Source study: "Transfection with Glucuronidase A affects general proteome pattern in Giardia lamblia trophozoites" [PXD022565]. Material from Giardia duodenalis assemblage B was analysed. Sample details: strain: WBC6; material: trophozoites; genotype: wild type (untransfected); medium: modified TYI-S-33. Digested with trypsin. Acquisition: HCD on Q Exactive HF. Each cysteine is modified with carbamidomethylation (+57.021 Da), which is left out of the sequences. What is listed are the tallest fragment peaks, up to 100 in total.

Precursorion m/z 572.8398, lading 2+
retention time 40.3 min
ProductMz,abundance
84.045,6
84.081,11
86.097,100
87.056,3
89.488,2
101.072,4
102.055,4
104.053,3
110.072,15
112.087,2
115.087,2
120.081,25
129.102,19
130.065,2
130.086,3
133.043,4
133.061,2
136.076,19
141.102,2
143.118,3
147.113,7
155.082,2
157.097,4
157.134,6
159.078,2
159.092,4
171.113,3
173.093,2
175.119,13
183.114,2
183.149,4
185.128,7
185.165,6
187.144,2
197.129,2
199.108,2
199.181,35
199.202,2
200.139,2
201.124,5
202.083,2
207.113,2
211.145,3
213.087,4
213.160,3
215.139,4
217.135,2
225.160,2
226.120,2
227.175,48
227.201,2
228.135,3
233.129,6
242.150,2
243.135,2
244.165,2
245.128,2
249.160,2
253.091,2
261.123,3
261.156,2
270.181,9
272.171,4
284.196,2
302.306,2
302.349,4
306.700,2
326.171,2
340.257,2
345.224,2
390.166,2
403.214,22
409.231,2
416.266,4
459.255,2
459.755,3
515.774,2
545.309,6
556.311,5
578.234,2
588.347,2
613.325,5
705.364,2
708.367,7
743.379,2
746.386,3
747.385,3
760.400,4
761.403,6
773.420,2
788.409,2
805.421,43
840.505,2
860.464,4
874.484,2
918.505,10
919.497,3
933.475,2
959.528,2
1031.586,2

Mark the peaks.
175.119 [y1]; 345.224 [y3]; 416.266 [y4]; 545.309 [y5]; 708.367 [y6]; 805.421 [y7]; 403.214 [y7(2+)]; 918.505 [y8]; 459.755 [y8(2+)]; 1031.586 [y9]; 227.175 [b2]; 340.257 [b3]; 199.181 [a2]; 143.118 [int GI-CO]; 171.113 [int GI]; 183.149 [int LP-CO]; 211.145 [int LP]; 233.129 [int PY-CO]; 242.150 [int AGI]; 261.123 [int PY]; 390.166 [int PYE]; 84.045 [imm. E-H2O]; 86.097 [imm. L/I]; 102.055 [imm. E]; 112.087 [imm. R-NH3]; 136.076 [imm. Y]

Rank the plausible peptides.
ILLPYEAGIR
Certainty: 0.95

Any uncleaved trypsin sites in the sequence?
Zero.

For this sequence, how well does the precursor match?
The calculated m/z equals 572.8399; accordingly, the error equals -0.1 ppm.

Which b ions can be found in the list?
b2 and b3.